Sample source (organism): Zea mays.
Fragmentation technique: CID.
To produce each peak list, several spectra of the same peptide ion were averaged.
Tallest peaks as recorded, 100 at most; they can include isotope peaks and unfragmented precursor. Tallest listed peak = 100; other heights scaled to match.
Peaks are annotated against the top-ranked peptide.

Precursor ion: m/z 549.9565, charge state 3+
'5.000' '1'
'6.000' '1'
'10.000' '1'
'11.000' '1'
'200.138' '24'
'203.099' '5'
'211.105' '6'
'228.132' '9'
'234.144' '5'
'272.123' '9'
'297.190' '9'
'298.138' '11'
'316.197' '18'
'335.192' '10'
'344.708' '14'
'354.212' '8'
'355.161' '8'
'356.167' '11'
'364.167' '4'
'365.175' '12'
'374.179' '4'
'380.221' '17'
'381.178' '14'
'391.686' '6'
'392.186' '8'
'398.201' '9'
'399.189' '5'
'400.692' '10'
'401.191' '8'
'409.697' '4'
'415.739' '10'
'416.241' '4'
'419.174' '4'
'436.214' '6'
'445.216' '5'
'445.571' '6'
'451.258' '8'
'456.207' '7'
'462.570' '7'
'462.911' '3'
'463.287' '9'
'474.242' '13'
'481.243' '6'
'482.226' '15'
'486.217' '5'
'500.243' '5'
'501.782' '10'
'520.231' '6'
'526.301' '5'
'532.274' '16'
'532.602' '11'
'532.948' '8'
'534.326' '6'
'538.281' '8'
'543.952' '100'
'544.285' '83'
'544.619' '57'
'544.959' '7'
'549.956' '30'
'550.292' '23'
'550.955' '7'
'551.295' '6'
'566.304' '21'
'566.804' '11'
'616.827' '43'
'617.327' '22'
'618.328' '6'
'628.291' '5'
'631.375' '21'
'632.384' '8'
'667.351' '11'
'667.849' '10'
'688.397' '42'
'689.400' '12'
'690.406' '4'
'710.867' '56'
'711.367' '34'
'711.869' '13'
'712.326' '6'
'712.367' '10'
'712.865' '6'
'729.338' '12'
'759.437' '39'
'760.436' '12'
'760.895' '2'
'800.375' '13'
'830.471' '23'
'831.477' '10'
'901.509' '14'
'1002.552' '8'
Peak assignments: 234.144 y2, 335.192 y3, 463.287 y4, 534.326 y5, 631.375 y6, 688.397 y7, 759.437 y8, 380.221 y8++, 830.471 y9, 415.739 y9++, 901.509 y10, 451.258 y10++, 1002.552 y11, 501.782 y11++, 566.304 y12++, 616.827 y13++, 667.351 y14++, 710.867 y15++, 474.242 y15+++, 228.132 b2, 211.105 b2-NH3, 298.138 b3-NH3, 398.201 b4-H2O, 399.189 b4-NH3, 628.291 b6-H2O, 729.338 b7-H2O, 800.375 b8-H2O, 200.138 a2, 543.952 precursor-H2O+++, 549.956 precursor+++, 203.099 TT internal, 297.190 PAK internal, 354.212 GPAK internal, 419.174 STTE internal, 416.241 y9++ iso1, 544.285 precursor-H2O+++ iso1, 544.619 precursor-H2O+++ iso2, 544.959 precursor-H2O+++ iso3, 550.292 precursor+++ iso1, 566.804 y12++ iso1, 617.327 y13++ iso1, 632.384 y6 iso1, 667.849 y14++ iso1, 689.400 y7 iso1, 690.406 y7 iso2, 711.367 y15++ iso1, 711.869 y15++ iso2, 712.367 y15++ iso3, 760.436 y8 iso1, 831.477 y9 iso1
Possible identities: {"QVSTTETAAAGPAKTSK": "99%"}
Modifications: none | Calculated monoisotopic mass: 1646.8475 Da | Matched intensity: 77% | Bond coverage: 14 of 16